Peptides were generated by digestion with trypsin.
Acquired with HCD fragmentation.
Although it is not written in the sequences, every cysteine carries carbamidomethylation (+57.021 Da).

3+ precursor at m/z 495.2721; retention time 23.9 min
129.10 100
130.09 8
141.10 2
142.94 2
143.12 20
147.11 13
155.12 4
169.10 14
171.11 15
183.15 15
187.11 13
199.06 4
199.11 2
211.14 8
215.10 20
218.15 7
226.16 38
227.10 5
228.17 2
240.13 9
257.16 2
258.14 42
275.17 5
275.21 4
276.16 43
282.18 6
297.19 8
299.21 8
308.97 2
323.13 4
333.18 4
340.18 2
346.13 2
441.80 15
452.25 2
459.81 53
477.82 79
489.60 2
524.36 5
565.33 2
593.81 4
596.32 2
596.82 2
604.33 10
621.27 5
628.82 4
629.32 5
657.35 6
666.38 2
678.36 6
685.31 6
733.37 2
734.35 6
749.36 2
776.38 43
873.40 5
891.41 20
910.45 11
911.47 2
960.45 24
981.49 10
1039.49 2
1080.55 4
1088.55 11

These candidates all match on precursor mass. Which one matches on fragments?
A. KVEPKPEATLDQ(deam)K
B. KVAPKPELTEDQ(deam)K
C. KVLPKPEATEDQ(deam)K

B, KVAPKPELTEDQ(deam)K. The number of matched b and y ions is 5 for A, 11 for B and 6 for C.

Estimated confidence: 0.99
Peak identities: 129.10 is y1-H2O; 130.09 is y1-NH3; 141.10 is b3-H2O(2+); 147.11 is y1; 211.14 is b2-NH3; 228.17 is b2; 258.14 is y2-H2O; 276.16 is y2; 282.18 is b3-NH3; 299.21 is b3; 489.60 is precursor-NH3(3+); 524.36 is b5; 596.32 is b11-NH3(2+); 621.27 is y5; 628.82 is y11(2+); 629.32 is y11(2+) 13C; 678.36 is y12(2+); 734.35 is y6; 960.45 is y8; 1088.55 is y9